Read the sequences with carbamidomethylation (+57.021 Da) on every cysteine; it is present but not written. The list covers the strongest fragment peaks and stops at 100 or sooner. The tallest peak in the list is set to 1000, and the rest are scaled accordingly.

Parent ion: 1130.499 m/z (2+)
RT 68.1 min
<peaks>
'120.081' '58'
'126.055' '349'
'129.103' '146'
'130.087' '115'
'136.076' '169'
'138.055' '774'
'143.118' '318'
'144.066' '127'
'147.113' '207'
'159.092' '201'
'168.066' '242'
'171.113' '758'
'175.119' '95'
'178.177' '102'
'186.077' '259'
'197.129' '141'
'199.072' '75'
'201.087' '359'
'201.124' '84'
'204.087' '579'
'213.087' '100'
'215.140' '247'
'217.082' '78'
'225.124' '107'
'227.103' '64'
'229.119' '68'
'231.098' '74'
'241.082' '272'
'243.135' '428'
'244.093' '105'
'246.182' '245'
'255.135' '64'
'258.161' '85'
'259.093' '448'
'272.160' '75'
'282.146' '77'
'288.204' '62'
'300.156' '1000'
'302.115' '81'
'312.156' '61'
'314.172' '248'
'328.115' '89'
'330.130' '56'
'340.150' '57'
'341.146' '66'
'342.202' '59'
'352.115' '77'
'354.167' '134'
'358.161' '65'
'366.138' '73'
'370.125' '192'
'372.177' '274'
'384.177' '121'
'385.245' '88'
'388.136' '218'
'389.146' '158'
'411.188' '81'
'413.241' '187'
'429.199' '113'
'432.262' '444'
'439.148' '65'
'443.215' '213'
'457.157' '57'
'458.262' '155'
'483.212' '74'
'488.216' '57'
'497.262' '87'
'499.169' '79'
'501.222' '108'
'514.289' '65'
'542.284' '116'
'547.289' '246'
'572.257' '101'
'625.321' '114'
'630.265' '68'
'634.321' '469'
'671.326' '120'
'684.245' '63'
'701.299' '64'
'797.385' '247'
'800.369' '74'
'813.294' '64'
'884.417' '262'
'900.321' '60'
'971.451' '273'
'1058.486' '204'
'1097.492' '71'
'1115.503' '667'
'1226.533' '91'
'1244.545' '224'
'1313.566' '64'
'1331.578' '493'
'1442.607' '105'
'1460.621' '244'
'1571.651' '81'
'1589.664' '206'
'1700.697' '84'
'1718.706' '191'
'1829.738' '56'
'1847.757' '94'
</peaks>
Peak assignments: 147.113 = y(1), 246.182 = y(2), 432.262 = y(3), 547.289 = y(4), 634.321 = y(5), 797.385 = y(6), 884.417 = y(7), 971.451 = y(8), 1058.486 = y(9), 1115.503 = y(10), 1244.545 = y(11), 1331.578 = y(12), 1460.621 = y(13), 1589.664 = y(14), 1718.706 = y(15), 1847.757 = y(16), 171.113 = b(2), 300.156 = b(3), 413.241 = b(4), 542.284 = b(5), 671.326 = b(6), 800.369 = b(7), 129.103 = y(1)-H2O, 130.087 = y(1)-NH3, 1097.492 = y(10)-H2O, 1226.533 = y(11)-H2O, 1313.566 = y(12)-H2O, 1442.607 = y(13)-H2O, 1571.651 = y(14)-H2O, 1700.697 = y(15)-H2O, 1829.738 = y(16)-H2O, 282.146 = b(3)-H2O, 143.118 = a(2), 272.160 = a(3), 385.245 = a(4), 514.289 = a(5), 199.072 = int(Q[+0.9840]S-H2O), 201.087 = int(AE), 215.140 = int(EL-CO), 217.082 = int(Q[+0.9840]S), 225.124 = int(EL-H2O), 231.098 = int(EE-CO), 241.082 = int(EE-H2O), 243.135 = int(EL), 259.093 = int(EE), 302.115 = int(DW), 314.172 = int(AEL), 354.167 = int(ELE-H2O), 370.125 = int(EEE-H2O), 372.177 = int(ELE), 388.136 = int(EEE), 389.146 = int(SDW), 443.215 = int(AELE), 488.216 = int(SDWV), 501.222 = int(ELEE), 136.076 = imm. Y, 159.092 = imm. W
Best candidate: VAELEEEQ[+0.9840]SQ[+0.9840]GSSSYSDWVK
Match confidence: firm
PTMs: deamidation on Q8 and deamidation on Q10; Formula: C96H142N22O41; Calculated mass: 2258.9703 Da; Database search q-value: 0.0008; Order not shown by the fragments: V1-A2

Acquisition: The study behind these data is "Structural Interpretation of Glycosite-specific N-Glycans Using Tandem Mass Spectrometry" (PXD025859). Conditions of this sample: organism: Mus musculus; material: brain; treatment: sialidase. Proteins were proteolysed with trypsin. The instrument in this experiment was Orbitrap Fusion Lumos; ions were fragmented by HCD.